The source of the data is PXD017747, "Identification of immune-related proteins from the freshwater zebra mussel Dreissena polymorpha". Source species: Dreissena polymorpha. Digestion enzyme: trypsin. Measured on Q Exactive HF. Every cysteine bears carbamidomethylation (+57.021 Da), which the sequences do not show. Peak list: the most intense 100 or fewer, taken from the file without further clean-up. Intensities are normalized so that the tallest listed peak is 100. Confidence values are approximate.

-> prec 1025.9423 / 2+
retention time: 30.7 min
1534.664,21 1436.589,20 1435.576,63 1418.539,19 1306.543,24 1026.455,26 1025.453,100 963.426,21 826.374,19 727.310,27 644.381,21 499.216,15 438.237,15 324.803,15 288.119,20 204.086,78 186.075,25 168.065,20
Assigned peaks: 288.119 is b3, 438.237 is y4, 499.216 is b5-H2O, 727.310 is y6, 826.374 is y7, 963.426 is y8, 1306.543 is y11, 1418.539 is y12-NH3, 1435.576 is y12, 1436.589 is y12 13C, 1534.664 is y13
Peptide candidates:
1. TGEQTVENDNHVCEGSFK [good, 90%]
Calculated monoisotopic mass: 2049.8698 Da | Precursor mass error: +0.1 ppm | Matched intensity: 48% | Cleavages seen: 8 of 17 | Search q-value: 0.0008 | Species: Dreissena polymorpha | Neutral mass: 2049.870 Da | Stretches of unproven order: T1-E3, Q4-T5, N8-N10, C13-E14, G15-K18